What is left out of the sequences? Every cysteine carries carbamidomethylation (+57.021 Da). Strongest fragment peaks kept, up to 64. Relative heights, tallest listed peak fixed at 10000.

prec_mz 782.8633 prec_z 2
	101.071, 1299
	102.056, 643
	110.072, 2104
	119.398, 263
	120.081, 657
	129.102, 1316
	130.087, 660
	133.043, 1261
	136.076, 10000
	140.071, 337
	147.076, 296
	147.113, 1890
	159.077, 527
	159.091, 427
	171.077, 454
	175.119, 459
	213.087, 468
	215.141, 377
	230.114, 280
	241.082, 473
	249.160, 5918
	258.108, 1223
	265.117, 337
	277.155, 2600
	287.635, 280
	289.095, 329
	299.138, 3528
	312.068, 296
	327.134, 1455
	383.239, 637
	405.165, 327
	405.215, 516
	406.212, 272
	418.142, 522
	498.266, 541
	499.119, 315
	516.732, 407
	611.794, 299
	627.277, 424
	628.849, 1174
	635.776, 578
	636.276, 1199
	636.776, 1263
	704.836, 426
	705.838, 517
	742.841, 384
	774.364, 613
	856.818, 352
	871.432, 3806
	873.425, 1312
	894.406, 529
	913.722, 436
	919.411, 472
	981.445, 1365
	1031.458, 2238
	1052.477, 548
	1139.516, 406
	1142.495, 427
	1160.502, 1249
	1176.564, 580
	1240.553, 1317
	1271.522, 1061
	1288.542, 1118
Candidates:
1. YLQQ[+0.9840]CPFEDHVK 0.99
Theoretical neutral mass: 1563.7028 Da | Protein match: Albumin (ALB, P02768) | Protein positions: 54-65 | Taxon: Homo sapiens | Residues the ladder does not order: Y1-L2, P6-E8, H10-V11
Peaks accounted for: 136.076 = Imm-Y, 249.160 = a2, 871.432 = y7, 277.155 = b2, 1031.458 = y8, 110.072 = Imm-H, 147.113 = y1, 129.102 = y1-H2O, 101.071 = Imm-Q, 636.776 = y10-NH3²⁺+i, 133.043 = Imm-C(cam), 1160.502 = y9, 258.108 = internal-QQ[+0.9840], 636.276 = y10-NH3²⁺, 1288.542 = y10, 1271.522 = y10-NH3, 130.087 = y1-NH3, 120.081 = Imm-F, 102.056 = Imm-E, 383.239 = y3, 635.776 = y10-H2O²⁺, 498.266 = y4, 405.215 = b3, 1142.495 = y9-H2O, 230.114 = internal-QQ[+0.9840]-CO

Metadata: The sample derives from Homo sapiens. The sample: material: formalin-fixed paraffin-embedded tumor tissue; clinical group: diffuse large B-cell lymphoma; mixed: patient tumor and super-SILAC cell line standard; extract: tryptic peptides, strong anion exchange fractionation. Fragmentation by HCD.